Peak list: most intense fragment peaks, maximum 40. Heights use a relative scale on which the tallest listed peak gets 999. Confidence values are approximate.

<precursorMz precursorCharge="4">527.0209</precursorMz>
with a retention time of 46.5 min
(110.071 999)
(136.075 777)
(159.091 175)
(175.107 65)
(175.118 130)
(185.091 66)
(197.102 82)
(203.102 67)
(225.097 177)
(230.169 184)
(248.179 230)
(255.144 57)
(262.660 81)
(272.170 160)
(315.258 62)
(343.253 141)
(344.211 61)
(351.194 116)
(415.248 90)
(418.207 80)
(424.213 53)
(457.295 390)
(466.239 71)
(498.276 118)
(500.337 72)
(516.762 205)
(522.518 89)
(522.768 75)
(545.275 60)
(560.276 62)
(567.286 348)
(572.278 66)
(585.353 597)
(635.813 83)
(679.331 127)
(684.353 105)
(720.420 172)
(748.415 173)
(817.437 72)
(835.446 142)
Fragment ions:
110.071  imm H
136.075  imm Y
159.091  imm W
175.107  int. TT-CO
175.118  y1
185.091  int. TT-H2O
197.102  int. SH-CO
203.102  int. TT
225.097  int. SH
230.169  tag ion
255.144  y2-NH3
272.170  y2
315.258  a1
343.253  b1
351.194  y5 2+
424.213  y10 3+
457.295  b2
466.239  y7 2+
498.276  y4-NH3
500.337  a3
516.762  y8 2+
522.518  parent-H2O 4+
522.768  parent-NH3 4+
567.286  y9 2+
585.353  b4
635.813  y10 2+
679.331  y11 2+
684.353  y5-NH3
720.420  a5
748.415  b5
817.437  b6-H2O
835.446  b6
Candidate: [TMT6plex]-LNAGYSHTTTEWSRPR - very strong
Formula: C89[13C]4H142N27[15N]O28 | Calculated mass: 2104.0653 Da | Precursor error: -5.1 ppm | Explained intensity: 89% | Backbone bonds with an ion: 11 of 15 | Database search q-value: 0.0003 | Neutral mass: 2104.054 Da

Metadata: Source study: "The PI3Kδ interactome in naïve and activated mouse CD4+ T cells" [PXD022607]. The biological material was derived from Mus musculus. Affinity purification of biotin-tagged PI3K p110δ from primary mouse CD4+ T cells, compared with control purifications from BirA-only mice, identifies the p110δ interactome. Purifications from unstimulated and TCR-stimulated cells were compared, and the interactome of naïve CD4+ T cells was compared with that of IL-2-expanded T cell blasts. Three independent experiments were TMT10plex-labelled and pooled. The protease used was trypsin. Acquisition: HCD on Q Exactive Plus.